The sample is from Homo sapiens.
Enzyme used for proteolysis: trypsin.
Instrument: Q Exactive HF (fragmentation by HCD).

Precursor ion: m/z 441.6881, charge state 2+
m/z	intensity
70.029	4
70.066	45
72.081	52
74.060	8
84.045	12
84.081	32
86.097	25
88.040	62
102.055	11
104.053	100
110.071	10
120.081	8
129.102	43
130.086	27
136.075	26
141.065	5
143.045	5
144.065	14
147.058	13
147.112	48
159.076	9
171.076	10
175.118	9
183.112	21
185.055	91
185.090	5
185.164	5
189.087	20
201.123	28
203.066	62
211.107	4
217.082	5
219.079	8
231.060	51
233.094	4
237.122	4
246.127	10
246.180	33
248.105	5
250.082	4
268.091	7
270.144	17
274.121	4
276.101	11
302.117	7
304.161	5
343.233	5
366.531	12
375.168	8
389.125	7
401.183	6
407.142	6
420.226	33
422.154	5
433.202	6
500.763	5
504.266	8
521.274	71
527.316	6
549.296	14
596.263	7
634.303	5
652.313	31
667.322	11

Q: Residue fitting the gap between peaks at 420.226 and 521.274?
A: A difference of 101.048 is observed; it matches threonine (T), residue mass 101.048.

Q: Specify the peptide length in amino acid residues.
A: It contains 7 residues.

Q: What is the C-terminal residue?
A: Lysine [K].

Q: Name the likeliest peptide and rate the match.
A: DDMTC(pam)VK - 99%

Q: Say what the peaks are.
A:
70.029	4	unassigned
70.066	45	unassigned
72.081	52	immonium V
74.060	8	immonium T
84.045	12	unassigned
84.081	32	immonium K-NH3
86.097	25	unassigned
88.040	62	a1
102.055	11	unassigned
104.053	100	immonium M
110.071	10	unassigned
120.081	8	unassigned
129.102	43	y1-H2O
130.086	27	y1-NH3
136.075	26	unassigned
141.065	5	unassigned
143.045	5	unassigned
144.065	14	unassigned
147.058	13	unassigned
147.112	48	y1
159.076	9	unassigned
171.076	10	unassigned
175.118	9	unassigned
183.112	21	unassigned
185.055	91	unassigned
185.090	5	unassigned
185.164	5	unassigned
189.087	20	unassigned
201.123	28	unassigned
203.066	62	a2
211.107	4	unassigned
217.082	5	unassigned
219.079	8	unassigned
231.060	51	b2
233.094	4	internal MT
237.122	4	unassigned
246.127	10	internal C(pam)V-CO
246.180	33	y2
248.105	5	internal TC(pam)-CO
250.082	4	unassigned
268.091	7	unassigned
270.144	17	unassigned
274.121	4	internal C(pam)V
276.101	11	internal TC(pam)
302.117	7	unassigned
304.161	5	unassigned
343.233	5	unassigned
366.531	12	unassigned
375.168	8	y6-H2O 2+
389.125	7	unassigned
401.183	6	unassigned
407.142	6	internal MTC(pam)
420.226	33	y3
422.154	5	unassigned
433.202	6	unassigned
500.763	5	unassigned
504.266	8	unassigned
521.274	71	y4
527.316	6	unassigned
549.296	14	unassigned
596.263	7	unassigned
634.303	5	y5-H2O
652.313	31	y5
667.322	11	unassigned